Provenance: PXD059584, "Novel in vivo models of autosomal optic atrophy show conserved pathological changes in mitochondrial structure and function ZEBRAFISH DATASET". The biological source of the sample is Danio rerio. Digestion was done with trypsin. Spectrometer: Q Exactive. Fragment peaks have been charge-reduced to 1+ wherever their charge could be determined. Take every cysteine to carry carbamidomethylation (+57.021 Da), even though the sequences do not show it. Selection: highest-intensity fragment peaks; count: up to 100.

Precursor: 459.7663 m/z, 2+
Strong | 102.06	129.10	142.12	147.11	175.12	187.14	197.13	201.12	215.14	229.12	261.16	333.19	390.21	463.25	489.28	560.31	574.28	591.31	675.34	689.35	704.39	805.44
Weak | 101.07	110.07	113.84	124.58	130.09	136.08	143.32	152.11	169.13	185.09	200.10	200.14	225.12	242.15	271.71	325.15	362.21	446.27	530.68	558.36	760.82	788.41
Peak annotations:
- y1, 147.11
- y3, 261.16
- y4, 362.21
- y5, 463.25
- y6, 591.31
- y7, 704.39
- y8, 805.44
- b2, 215.14
- y1-H2O, 129.10
- y1-NH3, 130.09
- y6-NH3, 574.28
- y8-NH3, 788.41
- b2-H2O, 197.13
- a2, 187.14
- int(IQ), 242.15
- Q immonium, 101.07
Best candidate: LTIQTTGGK
Probability correct: 0.99
Modified residues: none
Precursor error: -0.2 ppm
Backbone bonds with an ion: 7 of 8
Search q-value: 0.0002
Species: Danio rerio
Neutral mass: 917.518 Da